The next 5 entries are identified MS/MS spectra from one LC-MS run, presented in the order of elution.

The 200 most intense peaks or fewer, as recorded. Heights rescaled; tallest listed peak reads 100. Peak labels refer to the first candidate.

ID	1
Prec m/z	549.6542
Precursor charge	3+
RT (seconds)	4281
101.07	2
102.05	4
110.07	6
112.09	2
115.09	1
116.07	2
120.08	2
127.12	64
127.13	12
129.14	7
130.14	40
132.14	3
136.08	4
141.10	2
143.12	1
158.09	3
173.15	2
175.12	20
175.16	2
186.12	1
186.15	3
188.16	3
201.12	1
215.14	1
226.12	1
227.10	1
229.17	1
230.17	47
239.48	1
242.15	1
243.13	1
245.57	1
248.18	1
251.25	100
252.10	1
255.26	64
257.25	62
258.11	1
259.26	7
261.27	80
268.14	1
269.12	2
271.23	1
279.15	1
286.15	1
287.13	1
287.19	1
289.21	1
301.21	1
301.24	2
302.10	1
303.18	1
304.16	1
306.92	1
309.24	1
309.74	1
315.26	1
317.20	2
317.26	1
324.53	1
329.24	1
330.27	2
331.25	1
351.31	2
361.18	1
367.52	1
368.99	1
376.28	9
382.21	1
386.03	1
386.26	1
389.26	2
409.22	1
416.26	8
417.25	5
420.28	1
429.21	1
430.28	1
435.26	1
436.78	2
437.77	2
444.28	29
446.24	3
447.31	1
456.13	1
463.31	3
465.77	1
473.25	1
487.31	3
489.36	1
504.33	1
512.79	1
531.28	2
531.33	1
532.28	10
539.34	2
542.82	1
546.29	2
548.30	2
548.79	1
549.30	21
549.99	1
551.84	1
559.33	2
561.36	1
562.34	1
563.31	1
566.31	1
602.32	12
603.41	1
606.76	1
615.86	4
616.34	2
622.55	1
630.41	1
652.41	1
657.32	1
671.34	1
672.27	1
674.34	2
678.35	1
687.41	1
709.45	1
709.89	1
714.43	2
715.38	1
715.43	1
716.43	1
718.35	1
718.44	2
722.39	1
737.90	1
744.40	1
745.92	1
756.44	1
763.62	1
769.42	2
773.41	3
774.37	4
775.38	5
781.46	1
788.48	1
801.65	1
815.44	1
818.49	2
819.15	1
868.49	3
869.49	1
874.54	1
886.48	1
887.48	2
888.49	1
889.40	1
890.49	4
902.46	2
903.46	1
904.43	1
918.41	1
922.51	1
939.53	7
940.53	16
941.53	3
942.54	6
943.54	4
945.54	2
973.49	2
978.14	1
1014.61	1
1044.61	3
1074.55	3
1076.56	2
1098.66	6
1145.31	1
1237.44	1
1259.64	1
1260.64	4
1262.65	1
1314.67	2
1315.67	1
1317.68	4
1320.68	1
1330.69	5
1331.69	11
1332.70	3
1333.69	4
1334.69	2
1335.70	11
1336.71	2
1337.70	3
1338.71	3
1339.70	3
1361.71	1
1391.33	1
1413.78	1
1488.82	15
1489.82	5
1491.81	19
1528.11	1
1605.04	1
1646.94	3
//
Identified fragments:
ion	m/z
y1 +R	175.12
y2 +E	304.16
y3 +L	417.25
y4 +E	546.29
y5 +Q	674.34
y6 +V	773.41
y7 +E	902.46
y8 +A	973.49
b1 +[TMT6plex]-S	317.20
b4 +K[TMT6plex]AE	874.54
b4^2	437.77
b5^2 +V	487.31
b7^2 +QE	615.86
y1-NH3	158.09
y2-H2O	286.15
y2-NH3	287.13
y5-NH3	657.32
b6-NH3^2	542.82
a1	289.21
p	1646.94
immonium Q	101.07
immonium E	102.05
immonium R-NH3	112.09
intact tag	230.17
tag reporter	127.12
tag reporter	127.13
tag reporter	129.14
tag reporter	130.14
y7 isotope	903.46
First choice: [TMT6plex]-SK[TMT6plex]AEVQELER
How sure: fairly confident
Calculated mass: 1645.9405 Da
Precursor error: +0.2 ppm
Bond coverage: 9 of 9
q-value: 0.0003
Taxon: Mytilus galloprovincialis
Order not shown by the fragments: none

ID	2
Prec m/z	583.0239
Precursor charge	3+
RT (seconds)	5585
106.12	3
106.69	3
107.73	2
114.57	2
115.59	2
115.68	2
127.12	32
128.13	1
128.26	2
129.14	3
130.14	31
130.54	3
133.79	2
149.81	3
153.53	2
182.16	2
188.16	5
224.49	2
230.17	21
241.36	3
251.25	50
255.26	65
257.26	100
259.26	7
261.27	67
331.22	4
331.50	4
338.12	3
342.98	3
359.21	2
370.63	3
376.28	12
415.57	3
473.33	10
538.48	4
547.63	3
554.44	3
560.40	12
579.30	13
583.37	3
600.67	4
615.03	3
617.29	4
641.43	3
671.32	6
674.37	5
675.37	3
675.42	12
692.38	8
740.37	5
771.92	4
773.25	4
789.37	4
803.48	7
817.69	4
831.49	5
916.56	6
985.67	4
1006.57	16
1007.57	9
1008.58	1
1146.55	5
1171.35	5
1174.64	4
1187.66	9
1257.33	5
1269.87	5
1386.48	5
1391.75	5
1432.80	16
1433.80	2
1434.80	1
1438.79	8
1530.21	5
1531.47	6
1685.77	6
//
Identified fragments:
ion	m/z
y1 +K[TMT6plex]	376.28
y3 +AI	560.40
y4 +D	675.42
y5 +Q	803.48
y6 +I	916.56
b1 +[TMT6plex]-E	359.21
b3 +K[TMT6plex]D	831.49
b6 +IQD	1187.66
a1	331.22
intact tag	230.17
tag reporter	127.12
tag reporter	128.13
tag reporter	129.14
tag reporter	130.14
First choice: [TMT6plex]-EK[TMT6plex]DIQDAIK[TMT6plex]
How sure: fairly confident
Calculated mass: 1746.0496 Da
Precursor error: +0.2 ppm
Bond coverage: 6 of 8
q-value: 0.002
Taxon: Mytilus galloprovincialis
Order not shown by the fragments: K2-D3, A7-I8

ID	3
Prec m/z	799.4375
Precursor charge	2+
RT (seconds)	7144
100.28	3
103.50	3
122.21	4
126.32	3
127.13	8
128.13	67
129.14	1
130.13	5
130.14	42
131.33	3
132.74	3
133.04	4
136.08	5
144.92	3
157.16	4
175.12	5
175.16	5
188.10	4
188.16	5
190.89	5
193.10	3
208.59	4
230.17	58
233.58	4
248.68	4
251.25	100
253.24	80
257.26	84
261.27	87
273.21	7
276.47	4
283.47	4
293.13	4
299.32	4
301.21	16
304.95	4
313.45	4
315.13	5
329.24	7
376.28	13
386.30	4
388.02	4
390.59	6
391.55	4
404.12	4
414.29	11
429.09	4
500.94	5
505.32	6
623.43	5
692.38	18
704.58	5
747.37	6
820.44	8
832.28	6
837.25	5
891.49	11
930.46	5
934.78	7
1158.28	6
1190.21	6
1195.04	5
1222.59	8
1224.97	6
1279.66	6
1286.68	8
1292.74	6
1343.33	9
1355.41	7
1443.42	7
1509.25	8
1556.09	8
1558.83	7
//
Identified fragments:
ion	m/z
y1 +K[TMT6plex]	376.28
y2 +E	505.32
b1 +[TMT6plex]-A	301.21
b2 +L	414.29
b4 +YD	692.38
b5 +Q	820.44
b6 +A	891.49
b9 +MAE	1222.59
y9-H2O	1279.66
a1	273.21
a2	386.30
immonium Y	136.08
intact tag	230.17
tag reporter	127.13
tag reporter	128.13
tag reporter	129.14
tag reporter	130.13
tag reporter	130.14
First choice: [TMT6plex]-ALYDQAMAEK[TMT6plex]
How sure: fairly confident
Calculated mass: 1596.8587 Da
Precursor error: +1.1 ppm
Bond coverage: 7 of 9
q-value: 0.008
Taxon: Mytilus galloprovincialis
Order not shown by the fragments: Y3-D4, M7-A8

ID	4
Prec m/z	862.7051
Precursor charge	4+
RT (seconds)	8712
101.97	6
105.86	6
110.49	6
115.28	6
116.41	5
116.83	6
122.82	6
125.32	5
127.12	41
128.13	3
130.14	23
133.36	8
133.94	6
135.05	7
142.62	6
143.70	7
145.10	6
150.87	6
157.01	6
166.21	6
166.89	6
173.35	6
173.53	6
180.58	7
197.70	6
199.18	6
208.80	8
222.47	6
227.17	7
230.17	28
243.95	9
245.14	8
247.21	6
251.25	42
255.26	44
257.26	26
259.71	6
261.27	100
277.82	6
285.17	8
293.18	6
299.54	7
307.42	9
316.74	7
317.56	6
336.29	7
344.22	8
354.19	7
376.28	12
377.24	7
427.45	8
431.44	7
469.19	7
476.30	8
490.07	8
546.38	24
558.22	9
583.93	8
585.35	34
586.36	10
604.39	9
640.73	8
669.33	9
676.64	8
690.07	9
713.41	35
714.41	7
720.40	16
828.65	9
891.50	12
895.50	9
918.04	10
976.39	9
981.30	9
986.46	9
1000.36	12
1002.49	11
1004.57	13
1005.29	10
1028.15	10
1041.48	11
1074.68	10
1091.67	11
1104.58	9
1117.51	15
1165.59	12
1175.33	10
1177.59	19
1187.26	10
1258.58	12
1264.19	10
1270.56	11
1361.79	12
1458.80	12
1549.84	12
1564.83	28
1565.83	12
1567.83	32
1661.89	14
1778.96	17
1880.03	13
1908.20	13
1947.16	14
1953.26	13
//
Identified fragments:
ion	m/z
y1 +K[TMT6plex]	376.28
y3 +EV	604.39
y8	1361.79
b1 +[TMT6plex]-N	344.22
b3 +LQ	585.35
b4 +Q	713.41
b6 +C[Carbamidomethyl]E	1002.49
b7 +D	1117.51
intact tag	230.17
tag reporter	127.12
tag reporter	128.13
tag reporter	130.14
b3 isotope	586.36
b4 isotope	714.41
First choice: [TMT6plex]-NLQQC[Carbamidomethyl]EDNNTGIQTQLDAVK[TMT6plex]DEVK[TMT6plex]
How sure: fairly confident
Calculated mass: 3446.7920 Da
Precursor error: -0.2 ppm
Bond coverage: 8 of 23
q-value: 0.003
Taxon: Mytilus galloprovincialis
Order not shown by the fragments: L2-Q3, C5-E6, N8-L16, D17-D21, E22-V23

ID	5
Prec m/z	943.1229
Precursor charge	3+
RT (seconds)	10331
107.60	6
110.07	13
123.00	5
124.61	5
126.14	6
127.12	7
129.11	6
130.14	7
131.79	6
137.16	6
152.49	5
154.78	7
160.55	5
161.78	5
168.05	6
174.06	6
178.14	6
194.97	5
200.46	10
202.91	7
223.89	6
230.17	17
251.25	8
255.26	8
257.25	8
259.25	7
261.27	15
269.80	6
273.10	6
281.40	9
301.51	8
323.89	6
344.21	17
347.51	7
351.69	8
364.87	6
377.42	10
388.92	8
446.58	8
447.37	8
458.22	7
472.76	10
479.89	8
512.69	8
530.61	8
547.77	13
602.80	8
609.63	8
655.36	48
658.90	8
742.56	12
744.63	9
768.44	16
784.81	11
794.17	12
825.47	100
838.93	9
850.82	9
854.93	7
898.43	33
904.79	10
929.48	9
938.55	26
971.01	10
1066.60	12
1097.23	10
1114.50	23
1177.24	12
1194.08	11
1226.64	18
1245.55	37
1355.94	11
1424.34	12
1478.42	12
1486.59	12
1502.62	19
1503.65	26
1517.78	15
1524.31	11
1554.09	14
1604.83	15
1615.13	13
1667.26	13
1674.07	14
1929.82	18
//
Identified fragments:
ion	m/z
y7	898.43
y9 +SE	1114.50
y10 +M	1245.55
y12 +QE	1502.62
b1 +[TMT6plex]-N	344.21
b4 +PVD	655.36
b5 +I	768.44
b6 +G	825.47
b7 +I	938.55
b8 +Q	1066.60
b9 +C[Carbamidomethyl]	1226.64
int EINT	458.22
immonium H	110.07
intact tag	230.17
tag reporter	126.14
tag reporter	127.12
tag reporter	130.14
First choice: [TMT6plex]-NPVDIGIQC[Carbamidomethyl]VQEMSEHEINTER
How sure: fairly confident
Calculated mass: 2826.3479 Da
Precursor error: -0.4 ppm
Bond coverage: 11 of 21
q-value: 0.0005
Taxon: Mytilus galloprovincialis
Order not shown by the fragments: P2-D4, Q11-E12, S14-E15, H16-R22

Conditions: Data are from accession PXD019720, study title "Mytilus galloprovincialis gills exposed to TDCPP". Sample origin: Mytilus galloprovincialis. Sample details: run type: fraction series; material: gills; mixed conditions: control, solvent control (acetone) and TDCPP 10 µg/L at 7 and 28 days; extract: high pH reversed-phase peptide fraction; fraction: fraction 4. Peptides were generated by digestion with trypsin. Analysis was carried out on LTQ Orbitrap Elite.